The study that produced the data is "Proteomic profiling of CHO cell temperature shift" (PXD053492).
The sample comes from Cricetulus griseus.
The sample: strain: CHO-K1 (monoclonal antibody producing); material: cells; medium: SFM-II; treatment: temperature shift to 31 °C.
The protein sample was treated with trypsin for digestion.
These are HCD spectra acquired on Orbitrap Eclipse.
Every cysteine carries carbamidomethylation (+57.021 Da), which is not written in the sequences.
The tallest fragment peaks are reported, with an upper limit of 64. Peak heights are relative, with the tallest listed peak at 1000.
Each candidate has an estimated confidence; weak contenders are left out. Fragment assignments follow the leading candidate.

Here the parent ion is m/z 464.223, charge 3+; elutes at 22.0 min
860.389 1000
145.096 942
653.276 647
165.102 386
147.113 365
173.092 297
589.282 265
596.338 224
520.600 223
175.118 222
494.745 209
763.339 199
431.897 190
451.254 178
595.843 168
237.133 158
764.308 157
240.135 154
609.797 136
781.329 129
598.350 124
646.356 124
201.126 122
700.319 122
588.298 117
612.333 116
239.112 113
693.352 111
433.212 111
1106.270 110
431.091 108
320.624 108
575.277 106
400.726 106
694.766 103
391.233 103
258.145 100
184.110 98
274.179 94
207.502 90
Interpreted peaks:
y8 860.39
a2 145.10
b2 173.09
y1 175.12
y9++ 494.75
y7 763.34
y11++ 609.80
y5 575.28
Likeliest peptide: TATEKPGMEEAAR
Match confidence: very strong
Modified residues: none | Elemental formula: C56H95N17O22S | Calculated mass: 1389.6558 Da | Intensity explained: 37% | Bonds covered: 6 of 12 | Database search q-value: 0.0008